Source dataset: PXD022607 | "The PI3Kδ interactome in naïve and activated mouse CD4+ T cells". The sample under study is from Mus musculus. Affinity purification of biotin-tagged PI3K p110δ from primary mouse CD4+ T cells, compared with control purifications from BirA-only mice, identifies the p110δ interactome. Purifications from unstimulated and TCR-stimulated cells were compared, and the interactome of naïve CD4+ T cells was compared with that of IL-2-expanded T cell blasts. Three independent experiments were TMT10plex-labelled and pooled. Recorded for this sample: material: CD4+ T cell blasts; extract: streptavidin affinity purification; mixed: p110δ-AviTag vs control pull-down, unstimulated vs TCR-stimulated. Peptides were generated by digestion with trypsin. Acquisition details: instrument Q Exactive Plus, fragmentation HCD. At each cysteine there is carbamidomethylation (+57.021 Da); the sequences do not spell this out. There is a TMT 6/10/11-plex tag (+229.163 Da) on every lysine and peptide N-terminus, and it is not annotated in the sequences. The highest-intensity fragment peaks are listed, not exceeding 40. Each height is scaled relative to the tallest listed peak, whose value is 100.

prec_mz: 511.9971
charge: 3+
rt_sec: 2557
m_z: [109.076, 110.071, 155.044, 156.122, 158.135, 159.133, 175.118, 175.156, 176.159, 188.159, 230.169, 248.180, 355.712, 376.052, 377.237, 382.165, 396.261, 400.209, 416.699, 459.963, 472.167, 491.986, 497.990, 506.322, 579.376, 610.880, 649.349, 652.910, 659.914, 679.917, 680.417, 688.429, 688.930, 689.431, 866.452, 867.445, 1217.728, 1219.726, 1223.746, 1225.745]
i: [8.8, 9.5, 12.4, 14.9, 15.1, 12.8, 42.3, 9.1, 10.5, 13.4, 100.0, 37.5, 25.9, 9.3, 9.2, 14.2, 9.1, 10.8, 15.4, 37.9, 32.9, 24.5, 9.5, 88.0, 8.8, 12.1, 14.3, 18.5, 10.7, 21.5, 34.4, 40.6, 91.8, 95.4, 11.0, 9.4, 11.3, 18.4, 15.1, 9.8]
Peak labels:
175.12: y1 +R
579.38: y6++
377.24: b1 +F
396.26: b3++ +GK
506.32: parent-NH3+++
230.17: tag ion
Match: FGKPNKR
Assignment confidence: probable, 85%
Formula: C62[13C]12H123N16[15N]3O15
Matched intensity: 26%
Cleavages seen: 3 of 6
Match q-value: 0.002
Observed mass: 1532.969 Da